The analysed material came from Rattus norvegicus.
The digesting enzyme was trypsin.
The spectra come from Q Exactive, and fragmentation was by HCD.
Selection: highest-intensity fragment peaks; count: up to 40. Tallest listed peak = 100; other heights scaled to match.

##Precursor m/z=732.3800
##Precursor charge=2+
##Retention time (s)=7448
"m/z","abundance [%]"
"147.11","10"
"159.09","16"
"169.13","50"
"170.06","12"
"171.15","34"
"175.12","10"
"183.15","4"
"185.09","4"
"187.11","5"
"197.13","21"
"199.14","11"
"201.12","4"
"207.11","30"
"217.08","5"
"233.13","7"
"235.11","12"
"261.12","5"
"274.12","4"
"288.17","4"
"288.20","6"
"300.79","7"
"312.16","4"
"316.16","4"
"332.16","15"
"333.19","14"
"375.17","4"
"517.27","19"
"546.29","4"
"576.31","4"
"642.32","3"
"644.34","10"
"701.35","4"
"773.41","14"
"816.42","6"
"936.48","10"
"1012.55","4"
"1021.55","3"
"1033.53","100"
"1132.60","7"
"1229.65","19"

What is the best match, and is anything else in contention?
SFPVPYNLEELR
Chance of being right: 99%
Lower-ranked matches: none found

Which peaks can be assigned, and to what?
* 169.13 = internal PV-CO
* 175.12 = y1
* 197.13 = internal PV
* 207.11 = a2
* 233.13 = internal PY-CO
* 235.11 = b2
* 261.12 = internal PY
* 288.20 = y2
* 332.16 = b3
* 375.17 = internal PYN
* 517.27 = y8++
* 546.29 = y4
* 773.41 = y6
* 936.48 = y7
* 1033.53 = y8
* 1132.60 = y9
* 1229.65 = y10

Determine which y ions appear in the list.
y1, y2, y4, y6, y7, y8, y9 and y10.